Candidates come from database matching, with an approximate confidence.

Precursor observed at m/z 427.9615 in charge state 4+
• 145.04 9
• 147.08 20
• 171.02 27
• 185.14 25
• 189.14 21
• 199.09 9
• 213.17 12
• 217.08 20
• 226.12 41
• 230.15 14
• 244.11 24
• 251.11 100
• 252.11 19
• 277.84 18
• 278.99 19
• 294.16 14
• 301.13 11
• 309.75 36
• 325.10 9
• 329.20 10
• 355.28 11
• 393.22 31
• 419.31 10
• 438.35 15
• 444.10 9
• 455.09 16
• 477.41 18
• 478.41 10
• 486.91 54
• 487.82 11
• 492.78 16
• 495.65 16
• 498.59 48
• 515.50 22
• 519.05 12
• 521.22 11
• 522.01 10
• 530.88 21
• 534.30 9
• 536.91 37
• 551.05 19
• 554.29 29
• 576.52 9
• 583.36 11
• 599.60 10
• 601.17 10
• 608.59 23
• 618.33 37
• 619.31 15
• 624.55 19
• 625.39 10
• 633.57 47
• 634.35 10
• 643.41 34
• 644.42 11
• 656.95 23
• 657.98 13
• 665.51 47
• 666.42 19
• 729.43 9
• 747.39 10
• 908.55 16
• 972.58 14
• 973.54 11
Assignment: TDYNDKPKEPQVM[Oxidation]K [very strong]
Chemical formula: C73H117N19O26S; Calculated mass: 1707.8138 Da; Mass error: +1.8 ppm; Intensity explained: 39%; Protein: Peptidyl-prolyl cis-trans isomerase (Ccel_1402, B8I1F8); Position in protein: 143-156; Order not fixed by the main ion series: none
Peak annotations: 147.08 y1, 189.14 a2, 199.09 b2-H2O, 217.08 b2, 294.16 y2, 309.75 y5++, 325.10 y8+++, 393.22 y3, 438.35 y7++, 444.10 y11+++, 486.91 y8++, 498.59 y12+++, 521.22 y4, 536.91 y13+++, 551.05 y9++, 608.59 y10++, 618.33 y5, 619.31 y5 iso1, 665.51 y11++, 747.39 y6, 972.58 y8, 973.54 y8 iso1

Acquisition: Sample details: organism: Ruminiclostridium cellulolyticum + Desulfovibrio vulgaris + Methanospirillum hungatei + Methanosaeta concilii; strain: H10 + Hildenborough + JF-1 + GP6; material: cells (quad-culture cell pellet); medium: modified VM medium with 10 g/L cellulose. Protease used: trypsin. Which instrument and fragmentation? LTQ Orbitrap Elite and HCD. MS2 resolution: low (0.5 m/z tolerance).